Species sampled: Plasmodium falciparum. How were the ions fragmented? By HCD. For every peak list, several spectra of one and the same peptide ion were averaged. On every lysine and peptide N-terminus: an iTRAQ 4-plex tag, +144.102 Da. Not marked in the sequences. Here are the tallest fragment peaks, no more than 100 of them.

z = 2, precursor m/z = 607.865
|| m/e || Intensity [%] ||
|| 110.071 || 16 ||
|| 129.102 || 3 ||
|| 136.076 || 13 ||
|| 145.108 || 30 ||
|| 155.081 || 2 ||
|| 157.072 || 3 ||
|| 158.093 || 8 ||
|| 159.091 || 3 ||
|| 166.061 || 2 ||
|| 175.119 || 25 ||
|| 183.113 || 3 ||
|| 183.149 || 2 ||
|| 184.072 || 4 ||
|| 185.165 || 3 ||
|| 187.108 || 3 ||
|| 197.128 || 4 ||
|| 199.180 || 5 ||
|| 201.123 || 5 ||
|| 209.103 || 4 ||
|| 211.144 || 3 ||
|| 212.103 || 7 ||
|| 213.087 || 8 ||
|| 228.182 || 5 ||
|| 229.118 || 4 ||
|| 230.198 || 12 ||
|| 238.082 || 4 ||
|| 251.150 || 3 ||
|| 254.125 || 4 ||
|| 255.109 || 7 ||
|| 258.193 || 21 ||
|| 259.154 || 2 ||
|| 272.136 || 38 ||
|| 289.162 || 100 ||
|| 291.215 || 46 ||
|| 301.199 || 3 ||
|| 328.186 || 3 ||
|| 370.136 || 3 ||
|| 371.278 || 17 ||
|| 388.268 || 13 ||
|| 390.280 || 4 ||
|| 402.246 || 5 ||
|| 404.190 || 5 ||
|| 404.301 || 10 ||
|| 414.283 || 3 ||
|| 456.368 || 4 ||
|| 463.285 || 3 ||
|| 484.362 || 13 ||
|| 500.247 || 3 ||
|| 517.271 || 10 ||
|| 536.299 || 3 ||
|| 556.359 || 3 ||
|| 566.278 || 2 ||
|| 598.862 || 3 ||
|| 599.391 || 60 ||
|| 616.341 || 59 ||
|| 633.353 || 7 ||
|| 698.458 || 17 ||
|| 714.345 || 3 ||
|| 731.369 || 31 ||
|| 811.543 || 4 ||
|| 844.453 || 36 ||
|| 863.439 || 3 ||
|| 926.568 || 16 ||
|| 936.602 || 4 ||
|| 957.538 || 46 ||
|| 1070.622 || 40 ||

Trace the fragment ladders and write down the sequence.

Precursor record: m/z 607.865 | charge 2+ | neutral mass 1213.715 Da.

y series, read from the C-terminus, starting from water plus a proton (19.018):
y1 175.119: +156.101 = R
y2 289.162: +114.043 = N
y3 404.190: +115.028 = D
y4 517.271: +113.081 = L/I
y5 616.341: +99.070 = V
y6 731.369: +115.028 = D
y7 844.453: +113.084 = L/I
y8 957.538: +113.085 = L/I
MH+ exceeds the last y ion by 257.18, corresponding to L/I with the terminal +144.10

b ions read from the N-terminal end; the starting point is a proton (1.007):
b1 258.193: +257.186 = L/I with the terminal +144.10
b2 371.278: +113.085 = L/I
b3 484.362: +113.084 = L/I
b4 599.391: +115.029 = D
b5 698.458: +99.067 = V
b6 811.543: +113.085 = L/I
b7 926.568: +115.025 = D
Step from the final b ion to the whole peptide (MH+ - H2O): 270.14 = a gap that could be N + R

This spectrum was matched to LLLDVLDNR, which has a computed mass of 1213.715 Da. The mass differences alone cannot distinguish L from I.

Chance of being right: 99%
Fragment annotation: y1 (175.12), y2 (289.16), y3 (404.19), y4 (517.27), y5 (616.34), y6 (731.37), y7 (844.45), y8 (957.54), b1 (258.19), b2 (371.28), b3 (484.36), b4 (599.39), b5 (698.46), b6 (811.54), b7 (926.57), y1-17 (158.09), y2-17 (272.14), y4-17 (500.25), y6-17 (714.35), a1 (230.20), a3 (456.37), precursor-18^2 (598.86), int(LD-28) (201.12), int(LD) (229.12), int(LDV) (328.19), intact tag (145.11)